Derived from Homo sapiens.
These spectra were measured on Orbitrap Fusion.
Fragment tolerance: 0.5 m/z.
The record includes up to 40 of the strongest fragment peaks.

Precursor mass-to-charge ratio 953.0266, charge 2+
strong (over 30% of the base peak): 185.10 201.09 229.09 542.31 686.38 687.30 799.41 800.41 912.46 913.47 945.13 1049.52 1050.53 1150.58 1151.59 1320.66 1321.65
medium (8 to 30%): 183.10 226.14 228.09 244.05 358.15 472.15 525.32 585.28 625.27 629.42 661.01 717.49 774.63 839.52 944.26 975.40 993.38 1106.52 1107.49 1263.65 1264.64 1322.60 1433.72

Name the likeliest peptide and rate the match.
DLENLGLTHLIGSPFLR[+10.0083], 99%

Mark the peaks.
185.10 = y1, 201.09 = a2, 229.09 = b2, 358.15 = b3, 472.15 = b4, 525.32 = y9^2+ or y4-NH3, 542.31 = y4, 585.28 = b5, 625.27 = b6-NH3, 629.42 = y5, 661.01 = y12^2+, 686.38 = y6, 687.30 = y6 13C, 717.49 = y13^2+, 774.63 = y14^2+, 799.41 = y7, 800.41 = y7 13C, 912.46 = y8, 913.47 = y8 13C, 944.26 = precursor-H2O^2+, 975.40 = b9-H2O, 993.38 = b9, 1049.52 = y9, 1050.53 = y9 13C, 1106.52 = b10, 1107.49 = b10 13C, 1150.58 = y10, 1151.59 = y10 13C, 1263.65 = y11, 1264.64 = y11 13C, 1320.66 = y12, 1321.65 = y12 13C, 1433.72 = y13